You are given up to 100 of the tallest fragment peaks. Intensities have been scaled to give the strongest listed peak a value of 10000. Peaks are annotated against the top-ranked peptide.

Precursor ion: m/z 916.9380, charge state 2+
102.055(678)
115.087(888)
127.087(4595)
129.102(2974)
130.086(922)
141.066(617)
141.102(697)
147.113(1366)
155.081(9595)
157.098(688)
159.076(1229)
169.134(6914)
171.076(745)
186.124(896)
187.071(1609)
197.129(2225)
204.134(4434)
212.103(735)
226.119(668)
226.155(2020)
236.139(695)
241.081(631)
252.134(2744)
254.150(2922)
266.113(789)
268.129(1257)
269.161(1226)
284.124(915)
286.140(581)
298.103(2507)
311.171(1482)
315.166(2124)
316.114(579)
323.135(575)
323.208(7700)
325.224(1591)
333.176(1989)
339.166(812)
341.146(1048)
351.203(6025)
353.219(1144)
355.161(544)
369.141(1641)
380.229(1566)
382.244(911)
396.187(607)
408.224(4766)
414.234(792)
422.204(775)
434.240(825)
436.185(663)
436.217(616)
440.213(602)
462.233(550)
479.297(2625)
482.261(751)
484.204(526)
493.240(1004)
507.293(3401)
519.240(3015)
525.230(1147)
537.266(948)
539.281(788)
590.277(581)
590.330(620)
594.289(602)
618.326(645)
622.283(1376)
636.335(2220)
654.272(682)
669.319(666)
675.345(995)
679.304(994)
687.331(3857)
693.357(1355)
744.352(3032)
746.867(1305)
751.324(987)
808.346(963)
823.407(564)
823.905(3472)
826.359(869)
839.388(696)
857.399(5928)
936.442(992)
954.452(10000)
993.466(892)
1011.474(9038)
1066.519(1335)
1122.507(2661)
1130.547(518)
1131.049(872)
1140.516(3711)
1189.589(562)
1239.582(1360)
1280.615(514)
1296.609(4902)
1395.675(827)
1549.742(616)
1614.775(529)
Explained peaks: {"y1 +K": 147.113, "y2 +G": 204.134, "y3 +E": 333.176, "y5 +GE": 519.240, "y6 +A": 590.277, "y7 +P": 687.331, "y8 +G": 744.352, "y15": 1395.675, "y16^2 +P": 746.867, "y17 +G": 1549.742, "y18^2 +P": 823.905, "b2 +GE": 187.071, "b3 +P": 284.124, "b4 +G": 341.146, "y1-H2O": 129.102, "y1-NH3": 130.086, "y2-H2O": 186.124, "y3-H2O": 315.166, "y7-H2O": 669.319, "b3-H2O": 266.113, "b4-H2O": 323.135, "a2": 159.076, "int. GPA": 226.119, "int. PGP": 252.134, "int. GEE-H2O": 298.103, "int. GEE": 316.114, "int. PAGE": 355.161, "int. PAGEE": 484.204, "Imm-E": 102.055}
Ranking: {"GEPGPTGIQ[+0.9840]GPPGPAGEEGK": "95%"}
Modifications: deamidation on Q9; Calculated mass: 1831.8588 Da; Mass error: +1.4 ppm; Bonds covered: 11 of 19; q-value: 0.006; Precursor neutral mass: 1831.861 Da

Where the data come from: Enzyme used for proteolysis: trypsin. Data acquired on Q Exactive.